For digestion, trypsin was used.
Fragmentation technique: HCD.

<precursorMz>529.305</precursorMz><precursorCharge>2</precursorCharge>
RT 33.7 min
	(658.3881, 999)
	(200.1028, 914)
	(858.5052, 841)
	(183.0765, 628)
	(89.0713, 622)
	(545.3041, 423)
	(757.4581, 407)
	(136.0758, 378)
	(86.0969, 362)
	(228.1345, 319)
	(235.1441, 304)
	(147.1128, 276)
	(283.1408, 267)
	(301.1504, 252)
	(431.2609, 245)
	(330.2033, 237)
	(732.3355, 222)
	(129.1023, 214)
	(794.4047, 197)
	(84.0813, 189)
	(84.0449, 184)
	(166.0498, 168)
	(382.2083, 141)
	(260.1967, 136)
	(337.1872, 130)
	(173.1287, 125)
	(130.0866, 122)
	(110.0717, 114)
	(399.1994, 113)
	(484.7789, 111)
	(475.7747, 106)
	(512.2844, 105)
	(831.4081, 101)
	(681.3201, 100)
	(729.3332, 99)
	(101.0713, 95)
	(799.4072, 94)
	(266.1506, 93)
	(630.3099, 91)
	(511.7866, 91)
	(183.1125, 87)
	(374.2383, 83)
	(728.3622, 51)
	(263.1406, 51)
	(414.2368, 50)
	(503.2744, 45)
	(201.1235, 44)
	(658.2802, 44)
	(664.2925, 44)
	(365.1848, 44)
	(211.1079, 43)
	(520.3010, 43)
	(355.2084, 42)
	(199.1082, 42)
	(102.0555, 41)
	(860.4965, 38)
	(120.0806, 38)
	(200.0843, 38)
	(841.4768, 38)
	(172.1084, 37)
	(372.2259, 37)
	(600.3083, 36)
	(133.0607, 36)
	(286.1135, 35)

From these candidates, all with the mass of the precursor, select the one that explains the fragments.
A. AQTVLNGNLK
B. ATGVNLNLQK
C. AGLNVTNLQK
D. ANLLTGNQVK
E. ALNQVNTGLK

A = AQTVLNGNLK. A count of matched b and y ions gives 10 for A, 1 for B, 1 for C, 3 for D and 2 for E.

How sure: 99%
Explained peaks: 147.1128 is y1, 260.1967 is y2, 374.2383 is y3, 431.2609 is y4, 545.3041 is y5, 658.3881 is y6, 757.4581 is y7, 858.5052 is y8, 200.1028 is b2, 301.1504 is b3, 129.1023 is y1-H2O, 130.0866 is y1-NH3, 414.2368 is y4-NH3, 841.4768 is y8-NH3, 484.7789 is y9-H2O++, 183.0765 is b2-NH3, 283.1408 is b3-H2O, 382.2083 is b4-H2O, 172.1084 is a2, 520.3010 is p-H2O++, 173.1287 is int. TV-CO, 183.1125 is int. TV-H2O, 201.1235 is int. TV, 228.1345 is int. LN, 286.1135 is int. NGN, 399.1994 is int. LNGN, 84.0449 is Imm-Q-NH3, 84.0813 is Imm-K-NH3, 86.0969 is Imm-L/I, 101.0713 is Imm-Q